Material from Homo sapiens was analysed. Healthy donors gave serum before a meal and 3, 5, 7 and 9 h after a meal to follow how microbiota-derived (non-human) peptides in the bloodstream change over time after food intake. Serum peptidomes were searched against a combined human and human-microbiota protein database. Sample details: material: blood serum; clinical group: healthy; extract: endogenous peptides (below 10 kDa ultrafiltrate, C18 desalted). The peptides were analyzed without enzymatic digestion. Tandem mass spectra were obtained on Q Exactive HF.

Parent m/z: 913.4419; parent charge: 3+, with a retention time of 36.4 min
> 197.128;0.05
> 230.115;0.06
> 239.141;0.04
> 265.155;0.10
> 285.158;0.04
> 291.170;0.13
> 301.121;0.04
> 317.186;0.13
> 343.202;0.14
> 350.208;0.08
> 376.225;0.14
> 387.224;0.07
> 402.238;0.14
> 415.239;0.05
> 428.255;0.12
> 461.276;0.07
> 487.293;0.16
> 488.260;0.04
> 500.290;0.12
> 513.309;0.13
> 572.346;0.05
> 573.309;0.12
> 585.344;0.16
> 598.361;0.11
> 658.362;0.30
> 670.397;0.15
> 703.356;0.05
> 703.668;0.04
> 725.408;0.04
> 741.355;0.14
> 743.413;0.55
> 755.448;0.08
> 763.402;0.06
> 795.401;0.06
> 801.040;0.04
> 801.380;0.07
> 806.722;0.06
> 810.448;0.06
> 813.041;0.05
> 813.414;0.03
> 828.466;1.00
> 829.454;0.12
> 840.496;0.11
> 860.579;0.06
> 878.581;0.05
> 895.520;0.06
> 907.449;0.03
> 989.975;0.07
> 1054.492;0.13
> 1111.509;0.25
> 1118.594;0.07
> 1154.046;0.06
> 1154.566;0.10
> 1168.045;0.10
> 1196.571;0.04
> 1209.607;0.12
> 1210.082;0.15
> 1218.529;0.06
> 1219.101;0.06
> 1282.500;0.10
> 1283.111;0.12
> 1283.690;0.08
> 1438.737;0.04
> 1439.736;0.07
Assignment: GGYIKRITNDAREDEMEENLTQVG
Probability correct: 90%
Mods: none | Molecular formula: C113H184N34O43S | Precursor error: +2.2 ppm | Share of listed intensity explained: 17% | Bond coverage: 6 of 23 | From protein: Synaptosomal-associated protein 23 (SNAP23, O00161) | Residues: 137-160 | Protein's organism: Homo sapiens
Peak labels: 285.16 (y3-H2O); 658.36 (b6-NH3); 795.40 (b14++); 907.45 (parent-H2O+++); 989.98 (b17++); 1054.49 (b18++); 1111.51 (b19++); 1118.59 (b10); 1168.05 (b20++); 1210.08 (b21-NH3++)